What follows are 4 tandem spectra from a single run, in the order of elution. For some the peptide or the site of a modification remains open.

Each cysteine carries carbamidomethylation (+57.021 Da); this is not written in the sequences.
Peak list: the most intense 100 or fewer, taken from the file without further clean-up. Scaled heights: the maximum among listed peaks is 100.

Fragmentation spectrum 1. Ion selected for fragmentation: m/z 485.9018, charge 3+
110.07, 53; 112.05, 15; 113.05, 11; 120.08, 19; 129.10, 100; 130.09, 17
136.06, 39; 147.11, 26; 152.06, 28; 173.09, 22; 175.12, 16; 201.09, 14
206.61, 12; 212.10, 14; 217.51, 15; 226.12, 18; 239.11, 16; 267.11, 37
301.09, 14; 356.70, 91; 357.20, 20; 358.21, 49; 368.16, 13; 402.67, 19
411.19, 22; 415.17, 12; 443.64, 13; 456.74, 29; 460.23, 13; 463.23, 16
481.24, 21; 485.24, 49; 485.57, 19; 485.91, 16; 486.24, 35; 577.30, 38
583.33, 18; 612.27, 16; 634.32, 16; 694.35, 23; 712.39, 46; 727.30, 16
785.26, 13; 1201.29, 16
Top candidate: HETIMDQKDPNK (near certain)
PTMs: none | Molecular formula: C60H98N18O22S | Intensity explained: 32% | Cleavages seen: 6 of 11
What each peak is: 110.07 is imm H; 129.10 is y1-H2O; 130.09 is y1-NH3; 147.11 is y1; 239.11 is a2; 267.11 is b2; 358.21 is y3; 368.16 is b3; 463.23 is b4-H2O; 481.24 is b4; 727.30 is b6

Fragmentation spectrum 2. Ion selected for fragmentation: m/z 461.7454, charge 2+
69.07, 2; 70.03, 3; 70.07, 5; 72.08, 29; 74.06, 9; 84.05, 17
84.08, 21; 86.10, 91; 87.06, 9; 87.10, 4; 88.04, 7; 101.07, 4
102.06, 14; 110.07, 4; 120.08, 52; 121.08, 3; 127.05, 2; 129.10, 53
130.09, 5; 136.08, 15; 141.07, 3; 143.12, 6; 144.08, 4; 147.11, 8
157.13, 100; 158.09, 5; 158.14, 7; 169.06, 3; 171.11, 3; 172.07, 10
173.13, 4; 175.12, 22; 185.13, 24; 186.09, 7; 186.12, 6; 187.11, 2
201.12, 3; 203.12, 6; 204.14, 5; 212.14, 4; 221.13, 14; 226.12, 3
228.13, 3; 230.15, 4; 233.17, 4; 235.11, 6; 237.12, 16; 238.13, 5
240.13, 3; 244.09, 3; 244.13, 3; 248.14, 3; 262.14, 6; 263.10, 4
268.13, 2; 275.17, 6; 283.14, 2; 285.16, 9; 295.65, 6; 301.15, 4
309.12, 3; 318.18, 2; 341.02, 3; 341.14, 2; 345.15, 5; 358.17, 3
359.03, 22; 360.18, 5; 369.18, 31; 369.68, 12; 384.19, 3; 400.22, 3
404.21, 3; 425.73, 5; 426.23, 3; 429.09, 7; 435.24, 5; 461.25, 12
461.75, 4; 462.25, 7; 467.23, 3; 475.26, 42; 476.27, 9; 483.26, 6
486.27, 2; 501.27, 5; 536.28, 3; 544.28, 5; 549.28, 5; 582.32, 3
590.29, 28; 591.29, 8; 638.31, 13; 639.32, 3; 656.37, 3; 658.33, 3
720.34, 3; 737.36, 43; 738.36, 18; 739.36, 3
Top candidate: AIFDGKDR with an M+1 precursor (toss-up)
What each peak is: 84.08 is imm K-NH3; 86.10 is imm L/I; 87.10 is imm L/I iso1; 88.04 is imm D; 120.08 is imm F; 121.08 is imm F iso1; 157.13 is a2; 158.09 is y1-NH3; 158.14 is a2 iso1; 175.12 is y1; 185.13 is b2; 186.12 is internal GK; 235.11 is internal FD-CO; 238.13 is y4 2+; 244.13 is internal KD; 263.10 is internal FD; 295.65 is y5 2+; 301.15 is internal DGK; 360.18 is y6-H2O 2+; 369.18 is y6 2+; 369.68 is y6 2+ iso1; 425.73 is y7 2+; 426.23 is y7 2+ iso1; 475.26 is y4; 476.27 is y4 iso1; 590.29 is y5; 591.29 is y5 iso1; 720.34 is y6-NH3; 737.36 is y6; 738.36 is y6 iso1; 739.36 is y6 iso2

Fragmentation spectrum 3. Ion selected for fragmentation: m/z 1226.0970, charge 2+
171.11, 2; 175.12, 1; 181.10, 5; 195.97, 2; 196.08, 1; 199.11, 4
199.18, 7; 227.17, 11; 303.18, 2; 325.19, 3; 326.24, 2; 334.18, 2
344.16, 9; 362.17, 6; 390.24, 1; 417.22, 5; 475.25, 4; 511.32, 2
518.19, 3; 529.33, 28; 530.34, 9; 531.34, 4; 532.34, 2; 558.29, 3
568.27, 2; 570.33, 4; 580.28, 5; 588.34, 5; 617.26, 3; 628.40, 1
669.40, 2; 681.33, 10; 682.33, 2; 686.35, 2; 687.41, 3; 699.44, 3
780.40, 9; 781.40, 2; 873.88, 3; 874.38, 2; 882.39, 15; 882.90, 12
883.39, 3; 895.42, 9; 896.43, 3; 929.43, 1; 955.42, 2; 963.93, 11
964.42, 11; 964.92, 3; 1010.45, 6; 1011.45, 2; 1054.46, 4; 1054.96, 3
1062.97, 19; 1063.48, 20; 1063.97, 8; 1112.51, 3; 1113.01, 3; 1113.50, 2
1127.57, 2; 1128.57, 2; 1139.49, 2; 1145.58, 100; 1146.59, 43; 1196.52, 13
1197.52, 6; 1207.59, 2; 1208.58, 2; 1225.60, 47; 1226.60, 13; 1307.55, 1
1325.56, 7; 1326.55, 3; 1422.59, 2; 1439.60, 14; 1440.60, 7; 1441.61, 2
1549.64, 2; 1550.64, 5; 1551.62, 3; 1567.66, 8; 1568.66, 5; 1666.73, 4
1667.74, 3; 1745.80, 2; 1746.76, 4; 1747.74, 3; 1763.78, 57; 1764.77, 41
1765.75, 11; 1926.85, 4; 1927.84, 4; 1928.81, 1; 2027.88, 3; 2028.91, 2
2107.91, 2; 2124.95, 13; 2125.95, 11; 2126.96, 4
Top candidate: unknown
Part of the spectrum fits: LLVPTYPVQNEGEDDVTYNQR [z=2] - 175.12 is y1; 227.17 is b2; 303.18 is y2; 326.24 is b3; 417.22 is y3; 580.28 is y4; 681.33 is y5; 780.40 is y6; 895.42 is y7; 1010.45 is y8; 1139.49 is y9; 1196.52 is y10; 1325.56 is y11; 1439.60 is y12; 1567.66 is y13; 1666.73 is y14; 1763.78 is y15; 1926.85 is y16; 2027.88 is y17; 2124.95 is y18

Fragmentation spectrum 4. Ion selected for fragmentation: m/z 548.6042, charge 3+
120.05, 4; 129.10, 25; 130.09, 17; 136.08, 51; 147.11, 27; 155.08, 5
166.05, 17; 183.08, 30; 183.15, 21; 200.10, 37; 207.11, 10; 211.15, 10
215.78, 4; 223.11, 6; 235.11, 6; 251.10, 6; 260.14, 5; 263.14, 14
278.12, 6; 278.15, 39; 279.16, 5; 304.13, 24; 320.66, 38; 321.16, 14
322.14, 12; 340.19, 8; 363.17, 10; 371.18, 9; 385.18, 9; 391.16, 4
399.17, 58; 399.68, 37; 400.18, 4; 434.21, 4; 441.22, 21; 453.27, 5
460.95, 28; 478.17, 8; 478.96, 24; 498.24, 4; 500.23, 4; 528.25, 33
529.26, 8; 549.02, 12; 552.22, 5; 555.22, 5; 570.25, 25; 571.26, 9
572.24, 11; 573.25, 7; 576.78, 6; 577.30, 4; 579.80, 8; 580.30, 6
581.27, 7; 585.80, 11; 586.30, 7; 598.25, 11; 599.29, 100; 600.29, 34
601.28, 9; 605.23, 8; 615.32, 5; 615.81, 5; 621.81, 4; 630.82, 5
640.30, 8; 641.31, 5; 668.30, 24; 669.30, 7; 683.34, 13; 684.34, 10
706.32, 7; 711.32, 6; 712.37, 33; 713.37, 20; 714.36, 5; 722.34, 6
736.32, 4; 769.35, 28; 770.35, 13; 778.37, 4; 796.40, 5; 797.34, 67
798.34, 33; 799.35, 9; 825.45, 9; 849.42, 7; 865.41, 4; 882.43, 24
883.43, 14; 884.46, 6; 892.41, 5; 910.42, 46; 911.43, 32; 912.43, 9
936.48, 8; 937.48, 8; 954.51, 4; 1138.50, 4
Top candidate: unknown

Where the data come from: organism=Segatella baroniae B14. Prevotella bryantii B14 was grown anaerobically with or without monensin (ethanol vehicle control) and sampled over 72 h for label-free proteomics. The design compares monensin-treated and control cultures across time points, with triplicate cultures. The sample: strain: B14; material: cells; medium: M2-B. The proteins were cleaved with trypsin. The instrument in this experiment was Q Exactive HF; ions were fragmented by HCD.